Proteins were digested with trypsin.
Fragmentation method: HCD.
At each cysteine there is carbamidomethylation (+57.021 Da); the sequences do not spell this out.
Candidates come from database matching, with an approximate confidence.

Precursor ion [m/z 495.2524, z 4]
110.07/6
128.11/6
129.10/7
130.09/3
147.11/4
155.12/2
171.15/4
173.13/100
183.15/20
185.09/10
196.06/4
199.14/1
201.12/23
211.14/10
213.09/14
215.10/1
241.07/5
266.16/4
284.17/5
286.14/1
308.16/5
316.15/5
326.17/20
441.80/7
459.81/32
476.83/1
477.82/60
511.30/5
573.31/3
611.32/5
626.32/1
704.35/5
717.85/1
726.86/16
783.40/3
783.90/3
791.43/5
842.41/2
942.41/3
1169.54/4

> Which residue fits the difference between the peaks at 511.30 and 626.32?
The spacing comes out at 115.02. That corresponds to aspartate (D), residue mass 115.03.

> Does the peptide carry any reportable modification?
None.

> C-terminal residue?
Lysine, written K.

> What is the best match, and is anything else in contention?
{"TVDPLPLREDSEDNIHK": 0.99}

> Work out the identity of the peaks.
Imm-H 110.07
y1-H2O+ 129.10
y1-NH3+ 130.09
y1+ 147.11
a2+ 173.13
internal PL-CO 183.15
internal DP-CO 185.09
b2+ 201.12
internal PL 211.14
internal DP 213.09
internal VD 215.10
y2-H2O+ 266.16
y2+ 284.17
b3+ 316.15
internal DPL 326.17
y4+ 511.30
internal PLRED 611.32
y5+ 626.32
y12-H2O++ 717.85
y12++ 726.86
y13++ 783.40
y13++ 13C 783.90
y7+ 842.41

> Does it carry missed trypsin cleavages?
Yes; the enzyme missed 1, after R8.

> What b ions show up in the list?
b2 and b3.

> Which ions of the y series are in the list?
y1, y2, y4, y5, y7, y12 and y13.

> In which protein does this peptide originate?
Nuclear protein MDM1 (MDM1, Q8TC05), residues 591 to 607.